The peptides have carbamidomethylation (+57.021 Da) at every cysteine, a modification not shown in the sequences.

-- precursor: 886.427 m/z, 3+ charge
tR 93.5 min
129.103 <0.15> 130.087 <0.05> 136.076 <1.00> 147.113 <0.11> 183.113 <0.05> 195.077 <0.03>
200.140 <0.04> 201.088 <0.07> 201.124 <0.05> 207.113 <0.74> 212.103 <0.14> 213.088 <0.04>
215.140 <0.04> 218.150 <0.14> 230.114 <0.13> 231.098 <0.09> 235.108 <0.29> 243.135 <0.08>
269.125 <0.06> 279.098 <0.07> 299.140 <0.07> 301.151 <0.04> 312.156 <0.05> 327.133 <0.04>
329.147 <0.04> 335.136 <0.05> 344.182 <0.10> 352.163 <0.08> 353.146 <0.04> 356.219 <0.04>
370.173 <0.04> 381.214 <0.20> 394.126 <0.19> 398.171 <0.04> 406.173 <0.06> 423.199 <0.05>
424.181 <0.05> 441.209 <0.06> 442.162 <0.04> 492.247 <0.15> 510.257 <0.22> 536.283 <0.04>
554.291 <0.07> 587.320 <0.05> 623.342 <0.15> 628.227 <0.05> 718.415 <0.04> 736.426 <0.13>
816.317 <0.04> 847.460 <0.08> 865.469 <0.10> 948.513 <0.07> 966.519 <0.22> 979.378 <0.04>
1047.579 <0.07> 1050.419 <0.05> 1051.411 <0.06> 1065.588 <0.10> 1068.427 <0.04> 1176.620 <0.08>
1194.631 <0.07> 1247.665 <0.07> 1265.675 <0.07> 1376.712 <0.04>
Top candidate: none found
Neutral mass: 2656.259 Da

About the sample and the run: The digest was prepared with trypsin. The measurements used Orbitrap Fusion Lumos as the mass spectrometer and HCD for fragmentation.